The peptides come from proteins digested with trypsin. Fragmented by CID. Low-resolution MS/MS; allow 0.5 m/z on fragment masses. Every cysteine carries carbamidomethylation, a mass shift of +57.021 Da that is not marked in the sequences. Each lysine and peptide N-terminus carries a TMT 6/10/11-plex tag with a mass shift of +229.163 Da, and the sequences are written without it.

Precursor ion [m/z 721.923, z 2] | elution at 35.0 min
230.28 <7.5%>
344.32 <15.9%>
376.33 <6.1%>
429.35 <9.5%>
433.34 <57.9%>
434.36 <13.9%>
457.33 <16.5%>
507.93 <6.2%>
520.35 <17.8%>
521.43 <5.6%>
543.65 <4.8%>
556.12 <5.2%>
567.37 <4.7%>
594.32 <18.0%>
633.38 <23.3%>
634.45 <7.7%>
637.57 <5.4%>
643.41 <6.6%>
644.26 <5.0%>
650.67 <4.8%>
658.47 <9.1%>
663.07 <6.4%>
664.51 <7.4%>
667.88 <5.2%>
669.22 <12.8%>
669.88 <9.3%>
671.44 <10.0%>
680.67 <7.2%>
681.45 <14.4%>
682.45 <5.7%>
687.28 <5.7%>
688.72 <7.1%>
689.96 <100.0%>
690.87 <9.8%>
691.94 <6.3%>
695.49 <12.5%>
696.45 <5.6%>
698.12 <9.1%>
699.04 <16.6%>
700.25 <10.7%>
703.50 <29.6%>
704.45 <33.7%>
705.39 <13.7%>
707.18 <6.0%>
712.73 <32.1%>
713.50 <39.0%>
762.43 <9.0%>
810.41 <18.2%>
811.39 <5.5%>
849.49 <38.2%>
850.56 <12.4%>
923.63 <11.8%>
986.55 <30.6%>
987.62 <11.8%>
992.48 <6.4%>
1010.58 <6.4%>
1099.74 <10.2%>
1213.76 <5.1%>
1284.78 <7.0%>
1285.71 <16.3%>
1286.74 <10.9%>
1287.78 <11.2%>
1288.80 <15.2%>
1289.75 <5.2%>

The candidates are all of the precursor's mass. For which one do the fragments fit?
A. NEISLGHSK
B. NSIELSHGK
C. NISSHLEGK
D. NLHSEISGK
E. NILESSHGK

Chosen: D (NLHSEISGK). Compare the matched b and y ions: 4 for A, 5 for B, 7 for C, 15 for D and 8 for E.

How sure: secure
Peaks accounted for: 376.33: y_1, 433.34: y_2, 520.35: y_3, 633.38: y_4, 762.43: y_5, 849.49: y_6, 986.55: y_7, 1099.74: y_8, 344.32: b_1, 457.33: b_2, 594.32: b_3, 681.45: b_4, 810.41: b_5, 923.63: b_6, 1010.58: b_7, 664.51: b_4-NH3, 992.48: b_7-H2O, 429.35: a_2, 712.73: parent-H2O++, 434.36: y_2 M+1, 521.43: y_3 M+1, 634.45: y_4 M+1, 682.45: b_4 M+1, 811.39: b_5 M+1, 850.56: y_6 M+1, 987.62: y_7 M+1